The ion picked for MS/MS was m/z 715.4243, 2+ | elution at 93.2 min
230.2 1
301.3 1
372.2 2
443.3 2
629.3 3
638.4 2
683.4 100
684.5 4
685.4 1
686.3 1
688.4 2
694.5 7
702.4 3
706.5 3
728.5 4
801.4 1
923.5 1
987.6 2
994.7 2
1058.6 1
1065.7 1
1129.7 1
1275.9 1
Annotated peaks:
702.4  y6
987.6  y9 +SVV
301.3  b1 +(tmt)-A
372.2  b2 +A
443.3  b3 +A
629.3  b5 +SV
728.5  b6 +V
706.5  precursor-H2O(2+)
Peptide call: (tmt)-AAASVVPLVM(ox)AR, 90%
Elemental formula: C60[13C]4H113N16[15N]O17S | Calculated monoisotopic mass: 1428.8326 Da | Precursor mass error: +1.0 ppm | Explained intensity: 14% | Cleavages seen: 5 of 11

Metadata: Species sampled: Paratrimastix pyriformis. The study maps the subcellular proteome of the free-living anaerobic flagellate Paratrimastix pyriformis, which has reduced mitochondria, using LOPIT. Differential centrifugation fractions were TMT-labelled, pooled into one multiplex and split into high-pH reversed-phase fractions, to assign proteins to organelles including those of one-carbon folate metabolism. Sample details: material: cells; tmt channels: differential centrifugation subcellular fractions (LOPIT). The protein sample was treated with trypsin for digestion. Instrument = Orbitrap Fusion; fragmentation = CID. Fragment m/z values are accurate only to about 0.5.